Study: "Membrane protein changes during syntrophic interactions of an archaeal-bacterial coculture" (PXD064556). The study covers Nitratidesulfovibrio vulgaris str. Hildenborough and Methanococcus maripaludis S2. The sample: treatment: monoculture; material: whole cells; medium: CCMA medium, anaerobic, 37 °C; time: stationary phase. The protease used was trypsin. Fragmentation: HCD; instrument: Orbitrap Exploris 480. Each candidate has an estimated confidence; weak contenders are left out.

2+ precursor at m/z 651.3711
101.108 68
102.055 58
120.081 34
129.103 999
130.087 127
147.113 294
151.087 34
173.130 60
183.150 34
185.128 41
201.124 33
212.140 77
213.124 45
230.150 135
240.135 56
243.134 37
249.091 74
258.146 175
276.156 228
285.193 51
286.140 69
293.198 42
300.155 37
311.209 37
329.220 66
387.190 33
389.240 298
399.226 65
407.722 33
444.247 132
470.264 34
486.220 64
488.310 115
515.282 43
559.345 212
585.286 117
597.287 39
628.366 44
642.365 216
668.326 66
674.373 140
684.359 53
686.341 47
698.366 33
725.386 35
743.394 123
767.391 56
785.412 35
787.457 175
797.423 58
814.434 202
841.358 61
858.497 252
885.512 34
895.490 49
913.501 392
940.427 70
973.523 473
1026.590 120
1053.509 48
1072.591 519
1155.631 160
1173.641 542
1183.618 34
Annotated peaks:
y1 +K: 147.113
y2 +E: 276.156
y3 +L: 389.240
y4 +V: 488.310
y5 +A: 559.345
y6 +D: 674.373
y7 +L: 787.457
y8 +A: 858.497
y9 +D: 973.523
y10 +V: 1072.591
y11 +T: 1173.641
b2 +KT: 230.150
b3 +V: 329.220
b4 +D: 444.247
b5 +A: 515.282
b6 +L: 628.366
b7 +D: 743.394
b8 +A: 814.434
b8++: 407.722
b9 +V: 913.501
b10 +L: 1026.590
b11 +E: 1155.631
y1-H2O: 129.103
y1-NH3: 130.087
y2-H2O: 258.146
b2-H2O: 212.140
b2-NH3: 213.124
b3-H2O: 311.209
b7-H2O: 725.386
b9-H2O: 895.490
a1: 101.108
a9: 885.512
prec-H2O++: 642.365
int TV-CO: 173.130
int AL: 185.128
int TV: 201.124
int LE: 243.134
int VDA: 286.140
int DAL: 300.155
int TVDA: 387.190
int VDAL: 399.226
imm E: 102.055
Assignment: KTVDALDAVLEK (prob. 0.99)
PTMs: none; Chemical formula: C57H100N14O20; Error: +2.9 ppm; Bonds covered: 11 of 11; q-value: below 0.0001; Protein match: Large ribosomal subunit protein uL3 (rpl3, Q6LX10); Protein positions: 123-134; Organism: Methanococcus maripaludis; Precursor neutral mass: 1300.728 Da